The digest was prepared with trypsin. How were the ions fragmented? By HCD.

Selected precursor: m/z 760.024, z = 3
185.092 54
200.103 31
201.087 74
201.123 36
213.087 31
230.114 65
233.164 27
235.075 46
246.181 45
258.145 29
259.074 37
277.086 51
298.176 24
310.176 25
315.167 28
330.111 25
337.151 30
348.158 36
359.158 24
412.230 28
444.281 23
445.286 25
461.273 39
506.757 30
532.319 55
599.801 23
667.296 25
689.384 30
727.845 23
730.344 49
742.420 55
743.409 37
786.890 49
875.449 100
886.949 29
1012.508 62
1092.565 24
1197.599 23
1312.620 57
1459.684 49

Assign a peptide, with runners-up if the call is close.
#1 SAAEM[Oxidation]SLLFDNAHGELDNTVK | 99%

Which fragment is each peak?
y2 = 246.181, y4 = 461.273, y6 = 689.384, y8 = 875.449, y9 = 1012.508, y9++ = 506.757, y11 = 1197.599, y12 = 1312.620, y13 = 1459.684, y13++ = 730.344, y14++ = 786.890, y16++ = 886.949, b3 = 230.114, b4 = 359.158, internal-AE = 201.087, internal-SL = 201.123, internal-M[Oxidation]S = 235.075, internal-EM[Oxidation]-H2O = 259.074, internal-EM[Oxidation] = 277.086, internal-NTV = 315.167, internal-M[Oxidation]SL = 348.158

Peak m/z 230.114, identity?
The peak at m/z 230.114 belongs to b3, i.e. the first 3 residues (SAA), charge 1+.